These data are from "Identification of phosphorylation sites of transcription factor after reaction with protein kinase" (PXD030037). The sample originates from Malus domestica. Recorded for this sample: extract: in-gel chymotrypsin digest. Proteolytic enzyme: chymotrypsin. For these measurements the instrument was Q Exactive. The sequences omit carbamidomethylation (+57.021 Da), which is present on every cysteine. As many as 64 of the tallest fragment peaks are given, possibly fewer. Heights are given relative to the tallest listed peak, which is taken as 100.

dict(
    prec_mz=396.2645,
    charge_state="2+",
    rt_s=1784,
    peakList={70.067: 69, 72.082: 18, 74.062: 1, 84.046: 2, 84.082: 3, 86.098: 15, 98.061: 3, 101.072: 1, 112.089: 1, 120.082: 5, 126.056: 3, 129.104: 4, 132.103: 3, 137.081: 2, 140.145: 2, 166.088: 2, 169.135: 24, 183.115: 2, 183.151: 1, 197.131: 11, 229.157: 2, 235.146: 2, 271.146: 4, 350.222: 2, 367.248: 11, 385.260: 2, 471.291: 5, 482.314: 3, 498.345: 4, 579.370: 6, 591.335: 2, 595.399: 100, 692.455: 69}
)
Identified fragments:
132.103,y1+ +I
229.157,y2+ +P
385.260,y3+ +R
498.345,y4+ +I
595.399,y5+ +P
692.455,y6+ +P
197.131,b2+ +VP
367.248,y3-H2O+
169.135,a2+
70.067,P immonium
72.082,V immonium
86.098,L/I immonium
112.089,R-NH3 immonium
Proposed sequence: VPPIRPI (99%)
Modified residues: none
Theoretical neutral mass: 790.5065 Da
Precursor error: +10.0 ppm
Matched intensity: 86%
Bond coverage: 6 of 6
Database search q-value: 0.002
Precursor neutral mass: 790.514 Da
Specificity: one end was not made by the enzyme